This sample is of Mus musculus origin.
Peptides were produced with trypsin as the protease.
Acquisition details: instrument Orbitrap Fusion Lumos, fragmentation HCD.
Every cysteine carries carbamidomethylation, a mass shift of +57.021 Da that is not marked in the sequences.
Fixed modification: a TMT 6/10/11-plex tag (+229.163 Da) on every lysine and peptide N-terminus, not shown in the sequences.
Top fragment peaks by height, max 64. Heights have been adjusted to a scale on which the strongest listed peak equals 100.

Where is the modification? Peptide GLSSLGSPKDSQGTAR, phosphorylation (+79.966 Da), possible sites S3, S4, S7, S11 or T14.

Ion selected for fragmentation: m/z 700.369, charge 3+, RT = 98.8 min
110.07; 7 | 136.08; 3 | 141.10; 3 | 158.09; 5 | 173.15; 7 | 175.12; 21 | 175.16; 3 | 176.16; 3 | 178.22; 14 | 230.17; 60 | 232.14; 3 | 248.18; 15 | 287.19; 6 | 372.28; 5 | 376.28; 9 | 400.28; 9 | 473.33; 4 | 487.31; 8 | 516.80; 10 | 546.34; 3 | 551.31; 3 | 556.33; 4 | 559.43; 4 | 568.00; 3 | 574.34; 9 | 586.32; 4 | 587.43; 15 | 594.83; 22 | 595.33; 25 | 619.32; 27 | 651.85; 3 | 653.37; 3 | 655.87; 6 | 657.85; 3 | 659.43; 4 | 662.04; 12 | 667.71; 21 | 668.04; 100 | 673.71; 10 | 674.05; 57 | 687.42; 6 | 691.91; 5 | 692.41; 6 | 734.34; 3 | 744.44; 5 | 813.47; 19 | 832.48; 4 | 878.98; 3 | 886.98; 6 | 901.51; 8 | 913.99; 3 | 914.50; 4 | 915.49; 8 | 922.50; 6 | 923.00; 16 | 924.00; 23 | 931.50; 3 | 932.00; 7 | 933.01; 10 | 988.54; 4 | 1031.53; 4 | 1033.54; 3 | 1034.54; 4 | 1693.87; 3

S7 is the modified position, so the peptide reads GLSSLGS[+79.9663]PKDSQGTAR. Evidence: b4 at 574.34, b5 at 687.42 and b6 at 744.44. Fits S7. Does not fit S4. The evidence from b3 at 487.31, b4 at 574.34 and b5 at 687.42 fits S7 and not S3. The fragment evidence, y9^2+ at 594.83, y6 at 619.32 and y7 at 734.34, agrees with S7 but not with S11.

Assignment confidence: near certain
Annotation:
175.12 y1
619.32 y6
734.34 y7
594.83 y9^2+
287.19 b1
400.28 b2
487.31 b3
574.34 b4
687.42 b5
744.44 b6
158.09 y1-17
657.85 y11-98^2+
556.33 b4-18
813.47 b7-98
691.91 b10-98^2+
372.28 a2
546.34 a4
659.43 a5
667.71 prec-98^3+
230.17 intact tag
595.33 y9^2+ isotope
692.41 b10-98^2+ isotope